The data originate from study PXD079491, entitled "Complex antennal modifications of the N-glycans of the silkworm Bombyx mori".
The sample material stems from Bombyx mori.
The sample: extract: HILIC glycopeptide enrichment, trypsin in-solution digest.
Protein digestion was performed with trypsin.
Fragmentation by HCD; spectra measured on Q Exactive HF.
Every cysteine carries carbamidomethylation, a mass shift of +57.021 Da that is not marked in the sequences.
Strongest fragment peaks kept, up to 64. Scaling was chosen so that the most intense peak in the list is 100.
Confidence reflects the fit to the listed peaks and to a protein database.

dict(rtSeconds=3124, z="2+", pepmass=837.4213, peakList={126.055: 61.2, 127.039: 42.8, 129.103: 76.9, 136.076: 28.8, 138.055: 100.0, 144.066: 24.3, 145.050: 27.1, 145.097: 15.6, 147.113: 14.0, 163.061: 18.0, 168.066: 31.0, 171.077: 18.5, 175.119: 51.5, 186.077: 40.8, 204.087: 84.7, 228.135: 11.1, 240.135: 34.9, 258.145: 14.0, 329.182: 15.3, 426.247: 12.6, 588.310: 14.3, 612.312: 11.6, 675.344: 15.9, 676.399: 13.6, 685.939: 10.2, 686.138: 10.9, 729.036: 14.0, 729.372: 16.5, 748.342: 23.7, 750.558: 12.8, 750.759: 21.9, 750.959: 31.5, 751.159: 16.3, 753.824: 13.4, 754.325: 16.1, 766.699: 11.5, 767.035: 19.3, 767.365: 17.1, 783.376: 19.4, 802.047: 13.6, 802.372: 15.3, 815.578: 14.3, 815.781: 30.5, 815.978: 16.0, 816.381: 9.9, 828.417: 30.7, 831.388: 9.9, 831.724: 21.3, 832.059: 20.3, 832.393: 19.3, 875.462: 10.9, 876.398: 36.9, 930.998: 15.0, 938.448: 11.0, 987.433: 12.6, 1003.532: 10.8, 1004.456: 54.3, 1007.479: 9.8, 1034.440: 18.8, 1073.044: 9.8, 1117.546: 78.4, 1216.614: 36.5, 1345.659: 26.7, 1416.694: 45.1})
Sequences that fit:
1. EKAEVLQQCGEVQR, very strong
Modified residues: only the fixed ones
Calculated monoisotopic mass: 1672.8203 Da
Precursor mass error: +4.6 ppm
Share of listed intensity explained: 29%
Backbone bonds with an ion: 9 of 13
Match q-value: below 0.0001
Taxon: Bombyx mori
Annotation: 175.12 = y1, 240.14 = b2-H2O, 258.15 = b2, 329.18 = b3, 588.31 = y5, 748.34 = y6, 828.42 = precursor-H2O²⁺, 876.40 = y7, 987.43 = y8-NH3, 1004.46 = y8, 1117.55 = y9, 1216.61 = y10, 1345.66 = y11, 1416.69 = y12